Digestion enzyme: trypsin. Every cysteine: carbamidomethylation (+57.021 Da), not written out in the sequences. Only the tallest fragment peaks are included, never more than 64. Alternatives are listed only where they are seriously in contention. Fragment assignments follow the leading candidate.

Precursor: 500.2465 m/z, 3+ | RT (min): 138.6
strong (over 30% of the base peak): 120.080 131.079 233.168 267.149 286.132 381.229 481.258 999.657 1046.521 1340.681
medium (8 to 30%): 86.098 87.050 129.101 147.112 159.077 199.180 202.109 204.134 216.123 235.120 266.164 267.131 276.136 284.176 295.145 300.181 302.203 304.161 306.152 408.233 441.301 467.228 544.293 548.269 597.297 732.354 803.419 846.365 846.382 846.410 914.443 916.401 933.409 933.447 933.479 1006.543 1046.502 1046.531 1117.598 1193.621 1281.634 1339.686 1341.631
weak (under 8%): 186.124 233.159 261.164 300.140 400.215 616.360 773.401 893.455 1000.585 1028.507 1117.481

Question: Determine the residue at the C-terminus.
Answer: It is lysine (K).

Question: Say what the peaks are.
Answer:
ion	m/z
imm(L/I)	86.098
imm(F)	120.080
y1-H2O	129.101
a2	131.079
y1	147.112
b2	159.077
internal-FL-CO	233.168
internal-PH	235.120
internal-FL	261.164
y2-H2O	266.164
y2-NH3	267.149
y2	284.176
internal-FF	295.145
b3	306.152
y3	381.229
internal-FFL	408.233
y8^2	467.228
y4	544.293
b5-H2O	548.269
y10^2	597.297
y6	732.354
y7	846.382
y8-NH3	916.401
y8	933.409
y9-H2O	1028.507
y9	1046.502
y10	1193.621
y11	1340.681

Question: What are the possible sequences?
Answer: SAFFLSNGMYPHK
Posterior probability: 99%